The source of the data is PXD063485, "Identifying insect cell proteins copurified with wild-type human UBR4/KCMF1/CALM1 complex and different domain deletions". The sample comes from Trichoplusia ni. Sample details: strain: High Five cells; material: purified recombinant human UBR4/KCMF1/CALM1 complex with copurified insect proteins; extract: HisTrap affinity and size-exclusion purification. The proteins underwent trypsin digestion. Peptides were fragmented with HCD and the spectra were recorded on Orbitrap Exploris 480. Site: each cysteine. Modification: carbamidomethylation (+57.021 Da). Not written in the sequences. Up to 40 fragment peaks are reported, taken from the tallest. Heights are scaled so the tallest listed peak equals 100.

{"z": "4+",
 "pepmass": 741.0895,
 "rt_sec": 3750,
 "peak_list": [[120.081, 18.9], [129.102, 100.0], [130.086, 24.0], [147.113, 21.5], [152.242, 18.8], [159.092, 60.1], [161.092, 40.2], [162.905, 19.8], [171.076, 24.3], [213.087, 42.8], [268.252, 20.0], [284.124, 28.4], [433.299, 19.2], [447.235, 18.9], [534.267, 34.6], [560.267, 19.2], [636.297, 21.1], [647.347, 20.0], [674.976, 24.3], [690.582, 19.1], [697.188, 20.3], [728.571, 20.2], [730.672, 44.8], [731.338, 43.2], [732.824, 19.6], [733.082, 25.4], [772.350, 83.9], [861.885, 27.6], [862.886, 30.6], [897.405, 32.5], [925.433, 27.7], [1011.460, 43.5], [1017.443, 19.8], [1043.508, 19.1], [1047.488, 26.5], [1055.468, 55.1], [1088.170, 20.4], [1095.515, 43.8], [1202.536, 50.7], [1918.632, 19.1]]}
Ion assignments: 147.113 y1, 447.235 y3, 534.267 y4, 647.347 y5, 861.885 y13²⁺, 897.405 y14²⁺, 636.297 y15³⁺, 1011.460 y16²⁺, 1095.515 y18²⁺, 730.672 y18³⁺, 560.267 b5, 772.350 b7, 1055.468 b10, 129.102 y1-H2O, 130.086 y1-NH3, 213.087 internal PD, 284.124 internal DPA, 159.092 imm(W)
Interpretation: KSENTPDPADLAYRCGHCNQLSNWK
Probability correct: 0.90
PTMs: only the fixed ones; Formula: C124H189N39O42S2; Precursor mass error: -0.2 ppm; Matched intensity: 57%; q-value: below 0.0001; From protein: Zinc finger protein 91-like isoform X1 (LOC113500940, A0A7E5WAF0); Position in protein: 818-842; Protein's organism: Trichoplusia ni; Precursor neutral mass: 2960.329 Da